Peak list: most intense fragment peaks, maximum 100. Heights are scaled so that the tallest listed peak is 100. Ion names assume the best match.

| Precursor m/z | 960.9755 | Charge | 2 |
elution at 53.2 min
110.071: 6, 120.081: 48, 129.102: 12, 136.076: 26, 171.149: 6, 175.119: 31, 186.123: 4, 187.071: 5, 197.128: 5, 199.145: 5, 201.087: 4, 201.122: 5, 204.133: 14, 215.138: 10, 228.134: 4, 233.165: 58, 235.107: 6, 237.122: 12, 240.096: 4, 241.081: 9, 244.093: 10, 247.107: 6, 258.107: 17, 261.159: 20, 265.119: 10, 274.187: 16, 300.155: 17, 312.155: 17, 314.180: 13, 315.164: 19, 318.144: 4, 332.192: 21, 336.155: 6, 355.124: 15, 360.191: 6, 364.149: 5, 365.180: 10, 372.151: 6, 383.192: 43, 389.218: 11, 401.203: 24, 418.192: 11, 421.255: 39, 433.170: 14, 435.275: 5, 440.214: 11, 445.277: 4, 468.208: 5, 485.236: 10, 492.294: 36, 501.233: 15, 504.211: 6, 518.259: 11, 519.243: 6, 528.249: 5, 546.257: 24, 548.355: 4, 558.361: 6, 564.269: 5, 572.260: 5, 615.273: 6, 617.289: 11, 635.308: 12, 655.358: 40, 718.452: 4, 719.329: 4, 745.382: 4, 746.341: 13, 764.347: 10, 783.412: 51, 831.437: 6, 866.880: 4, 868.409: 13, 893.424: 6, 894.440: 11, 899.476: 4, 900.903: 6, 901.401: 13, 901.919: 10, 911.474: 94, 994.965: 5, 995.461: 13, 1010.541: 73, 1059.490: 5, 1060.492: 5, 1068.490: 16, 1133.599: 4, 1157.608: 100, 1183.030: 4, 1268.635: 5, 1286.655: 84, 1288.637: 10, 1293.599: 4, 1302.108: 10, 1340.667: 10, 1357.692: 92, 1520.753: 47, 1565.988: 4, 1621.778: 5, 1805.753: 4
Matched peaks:
mz,ion
175.119,y1 +R
274.187,y2 +V
421.255,y3 +F
492.294,y4 +A
655.358,y5 +Y
783.412,y6 +Q
911.474,y7 +Q
1010.541,y8 +V
1157.608,y9 +F
1286.655,y10 +E
1357.692,y11 +A
1520.753,y12 +Y
187.071,b2 +AD
300.155,b3 +L
401.203,b4 +T
564.269,b5 +Y
635.308,b6 +A
764.347,b7 +E
894.440,y7-NH3
1268.635,y10-H2O
1340.667,y11-NH3
383.192,b4-H2O
546.257,b5-H2O
617.289,b6-H2O
746.341,b7-H2O
197.128,int LT-H2O
201.087,int AE
215.138,int LT
228.134,int VQ
235.107,int YA
237.122,int TY-CO
247.107,int TY-H2O
265.119,int TY
318.144,int TYA-H2O
336.155,int TYA
364.149,int YAE
120.081,immonium F
136.076,immonium Y
Rank 1: ADLTYAEFVQQYAFVR
Posterior probability: 99%
Close rivals: none close
Molecular formula: C90H129N21O26; Theoretical neutral mass: 1919.9418 Da; Precursor error: -2.8 ppm; Share of listed intensity explained: 65%; Bond coverage: 14 of 15; Protein's organism: Homo sapiens; Order not fixed by the main ion series: A1-D2

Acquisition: Sample source (organism): Homo sapiens. Protease for the digest: trypsin. Acquired with HCD fragmentation.